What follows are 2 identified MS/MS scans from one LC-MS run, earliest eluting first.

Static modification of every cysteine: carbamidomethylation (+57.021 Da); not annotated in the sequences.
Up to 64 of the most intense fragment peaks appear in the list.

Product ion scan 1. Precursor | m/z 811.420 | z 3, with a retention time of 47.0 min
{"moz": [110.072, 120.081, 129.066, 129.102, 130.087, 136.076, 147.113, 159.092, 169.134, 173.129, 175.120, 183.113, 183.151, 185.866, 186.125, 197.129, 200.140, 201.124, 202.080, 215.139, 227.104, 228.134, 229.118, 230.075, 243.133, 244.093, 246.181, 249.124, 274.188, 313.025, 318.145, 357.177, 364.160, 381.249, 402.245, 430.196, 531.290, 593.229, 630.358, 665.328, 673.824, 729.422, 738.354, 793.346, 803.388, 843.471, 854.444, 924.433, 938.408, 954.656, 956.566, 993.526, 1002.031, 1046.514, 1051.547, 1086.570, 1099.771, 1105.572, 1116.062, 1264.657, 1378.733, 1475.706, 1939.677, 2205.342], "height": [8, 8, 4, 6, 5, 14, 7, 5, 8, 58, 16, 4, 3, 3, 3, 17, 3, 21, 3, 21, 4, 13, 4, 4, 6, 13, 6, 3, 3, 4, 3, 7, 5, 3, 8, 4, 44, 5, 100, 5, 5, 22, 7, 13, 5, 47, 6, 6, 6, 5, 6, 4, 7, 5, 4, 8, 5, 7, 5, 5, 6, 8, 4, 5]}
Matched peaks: y5+ (630.358), a2+ (173.129), y7+ (843.471), y4+ (531.290), y6+ (729.422), b2+ (201.124), internal LT (215.139), internal LT-H2O (197.129), y1+ (175.120), b7+ (793.346), internal IN (228.134), imm(H) (110.072), b13+ (1475.706), y3+ (402.245), b13++ (738.354), internal ELN (357.177), internal LE (243.133), internal PEH (364.160), y19++ (1116.062), b12-NH3++ (665.328), b4+ (430.196), internal PE (227.104), internal VE (229.118), b2-H2O+ (183.113), internal IN-CO (200.140), y2+ (274.188)
Proposed peptide: SINDPEHPLTLEELNVVEQVR picked at isotope +1 (prob. 90%)

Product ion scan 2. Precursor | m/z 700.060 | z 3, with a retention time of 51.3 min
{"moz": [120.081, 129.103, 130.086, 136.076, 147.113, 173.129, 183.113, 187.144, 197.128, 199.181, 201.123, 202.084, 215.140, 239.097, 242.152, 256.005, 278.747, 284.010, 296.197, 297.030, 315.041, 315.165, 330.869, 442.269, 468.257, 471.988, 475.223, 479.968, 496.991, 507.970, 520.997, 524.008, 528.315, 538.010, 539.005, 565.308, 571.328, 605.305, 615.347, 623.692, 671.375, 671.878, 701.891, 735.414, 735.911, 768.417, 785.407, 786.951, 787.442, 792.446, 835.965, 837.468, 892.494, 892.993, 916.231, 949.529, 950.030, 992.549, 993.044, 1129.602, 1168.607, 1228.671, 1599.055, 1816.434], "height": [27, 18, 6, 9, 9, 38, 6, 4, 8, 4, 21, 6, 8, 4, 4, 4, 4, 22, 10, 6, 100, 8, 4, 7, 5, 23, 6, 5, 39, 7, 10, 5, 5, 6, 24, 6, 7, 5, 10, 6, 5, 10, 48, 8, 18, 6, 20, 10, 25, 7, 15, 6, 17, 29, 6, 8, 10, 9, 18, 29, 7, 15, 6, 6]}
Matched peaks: a2+ (173.129), y9+ (1129.602), y15++ (892.993), b2+ (201.123), y1-H2O+ (129.103), y12++ (735.911), y17++ (993.044), y14++ (835.965), y10+ (1228.671), y16++ M+1 (950.030), b3-H2O+ (296.197), y1+ (147.113), y16++ (949.529), y13++ (792.446), b11-NH3+ (1168.607), y1-NH3+ (130.086), y9++ (565.308), b2-H2O+ (183.113), y11++ (671.375)
Proposed peptide: LSLNSLQ(+0.98)LVSEWRPVVEK (prob. 99%)

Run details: This one is from Homo sapiens. The peptides come from proteins digested with trypsin. Fragmentation was carried out by HCD.